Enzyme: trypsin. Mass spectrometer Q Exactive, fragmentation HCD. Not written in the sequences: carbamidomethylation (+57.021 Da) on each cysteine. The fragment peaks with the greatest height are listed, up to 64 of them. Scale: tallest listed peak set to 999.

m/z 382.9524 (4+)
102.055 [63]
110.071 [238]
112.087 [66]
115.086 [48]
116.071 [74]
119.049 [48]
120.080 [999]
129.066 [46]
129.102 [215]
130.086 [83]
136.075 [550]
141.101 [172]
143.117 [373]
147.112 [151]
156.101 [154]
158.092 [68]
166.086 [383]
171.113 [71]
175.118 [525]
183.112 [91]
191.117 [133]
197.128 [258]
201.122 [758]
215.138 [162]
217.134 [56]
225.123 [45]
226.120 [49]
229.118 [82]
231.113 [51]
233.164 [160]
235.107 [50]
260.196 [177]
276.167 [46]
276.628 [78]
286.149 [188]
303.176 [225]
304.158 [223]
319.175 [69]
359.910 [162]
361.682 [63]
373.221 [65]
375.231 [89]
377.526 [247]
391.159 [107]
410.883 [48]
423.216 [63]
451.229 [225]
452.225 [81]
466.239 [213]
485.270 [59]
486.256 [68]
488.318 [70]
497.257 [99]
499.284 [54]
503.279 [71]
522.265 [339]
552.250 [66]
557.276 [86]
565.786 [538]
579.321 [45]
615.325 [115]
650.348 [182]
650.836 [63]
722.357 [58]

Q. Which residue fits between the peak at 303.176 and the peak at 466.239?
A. A gap of 163.063 fits tyrosine (Y), residue mass 163.063.

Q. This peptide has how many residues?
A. It has 12 residues.

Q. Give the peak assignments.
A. [(175.118, "y1 +R"), (303.176, "y2 +Q"), (466.239, "y3 +Y"), (579.321, "y4 +I"), (497.257, "y7++ +REE"), (565.786, "y8++ +H"), (377.526, "y8+++"), (615.325, "y9++ +V"), (650.836, "y10++ +A"), (229.118, "b2 +DI"), (452.225, "b11+++"), (158.092, "y1-NH3"), (286.149, "y2-NH3"), (557.276, "y8-NH3++"), (201.122, "a2"), (552.250, "HREE internal"), (102.055, "E immonium"), (110.071, "H immonium"), (112.087, "R-NH3 immonium"), (136.075, "Y immonium")]

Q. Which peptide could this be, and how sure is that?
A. DIAVHREEIYQR - 0.99

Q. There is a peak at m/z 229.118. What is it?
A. m/z: 229.118 | Ion: b2 | Description: the first 2 residues (DI), charge 1+

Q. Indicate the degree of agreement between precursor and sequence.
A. Referenced to the computed m/z of 382.9521, the error is +0.7 ppm.